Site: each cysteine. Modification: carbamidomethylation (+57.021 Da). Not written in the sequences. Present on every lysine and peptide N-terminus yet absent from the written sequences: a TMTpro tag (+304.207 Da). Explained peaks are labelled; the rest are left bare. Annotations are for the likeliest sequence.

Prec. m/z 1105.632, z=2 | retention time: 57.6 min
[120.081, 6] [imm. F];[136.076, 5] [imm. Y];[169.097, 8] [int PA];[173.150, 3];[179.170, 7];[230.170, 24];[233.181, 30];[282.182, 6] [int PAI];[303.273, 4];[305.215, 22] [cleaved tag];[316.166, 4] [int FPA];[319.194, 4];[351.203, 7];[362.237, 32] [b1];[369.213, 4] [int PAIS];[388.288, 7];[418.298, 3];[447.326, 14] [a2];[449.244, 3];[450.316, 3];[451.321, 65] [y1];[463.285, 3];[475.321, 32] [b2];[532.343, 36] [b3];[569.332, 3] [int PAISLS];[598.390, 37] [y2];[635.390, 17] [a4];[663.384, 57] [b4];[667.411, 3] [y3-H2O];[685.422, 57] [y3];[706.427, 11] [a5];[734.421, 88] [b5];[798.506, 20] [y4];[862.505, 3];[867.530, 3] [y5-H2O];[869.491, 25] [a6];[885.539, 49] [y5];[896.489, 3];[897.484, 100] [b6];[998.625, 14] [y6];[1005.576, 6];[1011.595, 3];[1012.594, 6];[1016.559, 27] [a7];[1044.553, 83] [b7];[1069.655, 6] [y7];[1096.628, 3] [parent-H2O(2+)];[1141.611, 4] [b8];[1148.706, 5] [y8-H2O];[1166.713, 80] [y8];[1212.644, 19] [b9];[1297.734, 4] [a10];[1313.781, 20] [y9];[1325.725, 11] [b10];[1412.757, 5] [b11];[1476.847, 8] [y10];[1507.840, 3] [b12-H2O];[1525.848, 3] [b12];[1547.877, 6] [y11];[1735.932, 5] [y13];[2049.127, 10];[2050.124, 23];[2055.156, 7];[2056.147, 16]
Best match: GLGMAYFPAISLSFK (prob. 0.99)
PTMs: only the fixed ones
Molecular formula: C93[13C]14H166N18[15N]4O25S
Calculated mass: 2209.2466 Da
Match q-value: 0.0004
Species: Homo sapiens
Order not shown by the fragments: none

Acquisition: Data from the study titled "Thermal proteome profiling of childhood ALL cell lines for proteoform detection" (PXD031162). The analysed material came from Homo sapiens. Recorded for this sample: material: cells; health: childhood B cell precursor acute lymphoblastic leukemia; extract: soluble protein after heat treatment; fraction: 56. The digest was prepared with trypsin. Fragment spectra were generated by HCD and measured on Q Exactive HF.